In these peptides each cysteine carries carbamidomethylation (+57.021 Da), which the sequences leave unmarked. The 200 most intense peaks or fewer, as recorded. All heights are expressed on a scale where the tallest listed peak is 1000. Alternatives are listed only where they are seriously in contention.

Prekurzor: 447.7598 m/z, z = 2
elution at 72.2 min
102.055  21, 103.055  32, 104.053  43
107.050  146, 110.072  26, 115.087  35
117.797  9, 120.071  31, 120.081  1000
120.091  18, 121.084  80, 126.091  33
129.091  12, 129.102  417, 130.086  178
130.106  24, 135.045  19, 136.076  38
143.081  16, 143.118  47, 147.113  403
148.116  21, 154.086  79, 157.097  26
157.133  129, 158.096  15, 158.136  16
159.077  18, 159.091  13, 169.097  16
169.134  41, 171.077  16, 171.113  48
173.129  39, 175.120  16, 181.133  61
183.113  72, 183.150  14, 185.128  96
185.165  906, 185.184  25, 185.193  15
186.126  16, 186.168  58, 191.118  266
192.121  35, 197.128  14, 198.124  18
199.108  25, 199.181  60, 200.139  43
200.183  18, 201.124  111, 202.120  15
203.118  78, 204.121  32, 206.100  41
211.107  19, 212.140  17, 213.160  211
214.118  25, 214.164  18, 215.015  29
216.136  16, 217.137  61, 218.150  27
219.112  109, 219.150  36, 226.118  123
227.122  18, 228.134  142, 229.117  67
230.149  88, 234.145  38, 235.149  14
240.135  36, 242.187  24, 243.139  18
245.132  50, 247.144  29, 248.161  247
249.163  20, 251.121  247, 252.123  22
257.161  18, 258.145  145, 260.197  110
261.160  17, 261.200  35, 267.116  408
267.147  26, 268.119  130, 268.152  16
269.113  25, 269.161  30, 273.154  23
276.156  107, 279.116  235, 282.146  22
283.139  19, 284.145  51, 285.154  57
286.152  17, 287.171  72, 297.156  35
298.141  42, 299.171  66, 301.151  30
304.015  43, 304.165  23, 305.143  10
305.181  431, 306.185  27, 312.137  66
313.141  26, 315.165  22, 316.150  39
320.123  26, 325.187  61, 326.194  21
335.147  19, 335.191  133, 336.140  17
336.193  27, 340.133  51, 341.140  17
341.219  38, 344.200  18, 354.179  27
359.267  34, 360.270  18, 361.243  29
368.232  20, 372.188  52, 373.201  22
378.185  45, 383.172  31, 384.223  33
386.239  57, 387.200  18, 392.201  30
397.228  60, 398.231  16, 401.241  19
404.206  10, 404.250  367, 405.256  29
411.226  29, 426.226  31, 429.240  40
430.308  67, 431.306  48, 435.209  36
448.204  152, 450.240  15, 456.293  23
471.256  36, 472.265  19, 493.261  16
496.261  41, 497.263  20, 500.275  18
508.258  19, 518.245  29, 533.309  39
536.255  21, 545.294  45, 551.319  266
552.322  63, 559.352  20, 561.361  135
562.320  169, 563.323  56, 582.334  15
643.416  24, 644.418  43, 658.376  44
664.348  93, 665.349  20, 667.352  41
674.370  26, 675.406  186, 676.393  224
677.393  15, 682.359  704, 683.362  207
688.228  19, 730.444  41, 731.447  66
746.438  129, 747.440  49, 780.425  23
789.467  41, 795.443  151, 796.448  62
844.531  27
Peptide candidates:
1) VIMFVGTK (confident)
Modifications: none
Monoisotopic mass: 893.5045 Da
Error: +0.7 ppm
Bond coverage: 7 of 7
From protein: Small ribosomal subunit protein uS2 (rpsB, A0AAI8QG63)
Taxon: Helicobacter cinaedi
Measured neutral mass: 893.505 Da
Peak assignments:
F immonium: 120.081
a2: 185.165
y6: 682.359
y3: 305.181
y1-H2O: 129.102
y1: 147.113
y4: 404.250
y5: 551.319
MF-CO internal: 251.121
y2: 248.161
MF internal: 279.116
b2: 213.160
y6 isotope: 683.362
y1-NH3: 130.086
y7: 795.443
VGT internal: 258.145
y6-H2O: 664.348
y2-H2O: 230.149
F immonium isotope: 121.084
y3-H2O: 287.171
y5 isotope: 552.322
y7 isotope: 796.448
IM-CO internal: 217.137
y4-H2O: 386.239
IM internal: 245.132
MFV internal: 378.185
M immonium: 104.053
y5-H2O: 533.309
MFVG internal: 435.209
VGT-H2O internal: 240.135
FV-CO internal: 219.150
IMF internal: 392.201
y4 isotope: 405.256
FV internal: 247.144
y3 isotope: 306.185
VG internal: 157.097
y1-H2O isotope: 130.106
FVG internal: 304.165
MF-CO internal isotope: 252.123
y1 isotope: 148.116
y6-H2O isotope: 665.349
y2 isotope: 249.163
b3: 344.200
b2 isotope: 214.164
GT internal: 159.077

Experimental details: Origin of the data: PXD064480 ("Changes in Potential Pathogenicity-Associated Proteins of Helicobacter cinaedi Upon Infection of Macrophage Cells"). Sample organism: Helicobacter cinaedi CCUG 18818 = ATCC BAA-847. Sample details: strain: ATCC BAA-847. The digest was prepared with trypsin. Acquired on Q Exactive HF.